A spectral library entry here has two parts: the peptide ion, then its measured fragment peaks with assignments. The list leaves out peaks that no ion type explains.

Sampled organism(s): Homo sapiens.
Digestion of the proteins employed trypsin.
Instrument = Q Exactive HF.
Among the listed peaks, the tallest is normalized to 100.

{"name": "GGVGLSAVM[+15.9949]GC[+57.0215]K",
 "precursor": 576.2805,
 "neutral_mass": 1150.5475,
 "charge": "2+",
 "peak_list": {"84.08": [55, "imm K-17"], "86.10": [100, "imm L/I"], "129.10": [88, "y1-18"], "130.09": [25, "y1-17"], "214.12": [23, "b3"], "271.14": [67, "b4"], "364.16": [48, "y3"], "447.20": [56, "y4-64"], "511.20": [35, "y4"], "546.27": [31, "y5-64"], "617.31": [24, "y6-64"], "681.30": [45, "y6"], "768.33": [100, "y7"], "845.42": [37, "b10"], "874.45": [63, "y9-64"], "881.42": [30, "y8"], "938.44": [46, "y9"]}}
Confidence: 0.98

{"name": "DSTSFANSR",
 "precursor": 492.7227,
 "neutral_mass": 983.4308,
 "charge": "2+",
 "peak_list": {"74.06": [30, "imm T"], "120.08": [31, "imm F"], "175.07": [34, "a2"], "175.12": [34, "y1"], "286.10": [38, "b3-18"], "382.69": [26, "y7-18^2"], "447.23": [100, "y4"], "594.30": [69, "y5"], "681.33": [68, "y6"]}}
Confidence: 0.99

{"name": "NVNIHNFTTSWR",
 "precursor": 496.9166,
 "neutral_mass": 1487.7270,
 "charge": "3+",
 "peak_list": {"110.07": [100, "imm H"], "120.08": [47, "imm F"], "175.12": [29, "y1"], "186.12": [48, "a2"], "361.20": [12, "y2"], "448.23": [19, "y3"], "524.75": [20, "y8^2"], "549.28": [19, "y4"], "911.44": [33, "y7"], "1048.49": [11, "y8"]}}
Confidence: 0.99

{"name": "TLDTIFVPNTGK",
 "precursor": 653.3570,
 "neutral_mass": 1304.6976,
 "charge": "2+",
 "peak_list": {"120.08": [14, "imm F"], "129.10": [16, "y1-18"], "147.11": [8, "y1"], "187.14": [85, "a2"], "197.13": [8, "b2-18"], "212.10": [7, "internal PN"], "215.14": [31, "b2"], "217.08": [13, "internal DT"], "305.18": [14, "y3"], "312.15": [10, "b3-18"], "330.16": [18, "b3"], "413.20": [16, "b4-18"], "516.28": [100, "y5"], "615.34": [17, "y6"], "762.41": [18, "y7"]}}
Confidence: 0.99